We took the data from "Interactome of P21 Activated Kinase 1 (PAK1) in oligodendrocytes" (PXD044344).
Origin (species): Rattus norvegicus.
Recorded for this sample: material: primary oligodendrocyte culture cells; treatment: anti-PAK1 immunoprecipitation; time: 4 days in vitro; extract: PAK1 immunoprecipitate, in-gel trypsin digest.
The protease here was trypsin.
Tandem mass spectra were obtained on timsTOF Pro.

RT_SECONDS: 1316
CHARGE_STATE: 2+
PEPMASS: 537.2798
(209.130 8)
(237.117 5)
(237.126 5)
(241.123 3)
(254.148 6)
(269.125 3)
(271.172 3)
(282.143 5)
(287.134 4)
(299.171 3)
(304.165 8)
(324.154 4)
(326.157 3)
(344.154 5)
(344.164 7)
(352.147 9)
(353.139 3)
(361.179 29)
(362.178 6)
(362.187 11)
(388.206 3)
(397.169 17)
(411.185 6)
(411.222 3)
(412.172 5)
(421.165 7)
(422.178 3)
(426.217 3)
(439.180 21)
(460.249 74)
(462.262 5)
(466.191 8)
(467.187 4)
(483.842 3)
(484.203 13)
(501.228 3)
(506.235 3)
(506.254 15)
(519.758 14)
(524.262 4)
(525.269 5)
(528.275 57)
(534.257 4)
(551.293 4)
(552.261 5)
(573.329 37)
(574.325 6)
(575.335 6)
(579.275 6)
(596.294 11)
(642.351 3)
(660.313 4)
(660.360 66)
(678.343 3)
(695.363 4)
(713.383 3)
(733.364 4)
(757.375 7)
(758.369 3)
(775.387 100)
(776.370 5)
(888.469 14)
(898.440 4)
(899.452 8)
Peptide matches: {"[+57.0215]-QLDSIVGER": 0.75}
Precursor neutral mass: 1072.545 Da
Peak assignments:
775.387 y7
460.249 y4
660.360 y6
528.275 precursor-18^2
573.329 y5
361.179 y3
397.169 b3-17
888.469 y8
484.203 b4-17
596.294 b5-18
304.165 y2
899.452 b8
757.375 y7-18
344.154 y3-17
282.143 b2-17
287.134 y2-17
695.363 b6-18
501.228 b4
642.351 y6-18
271.172 a2
388.206 y7^2
299.171 b2
713.383 b6
758.369 y7-17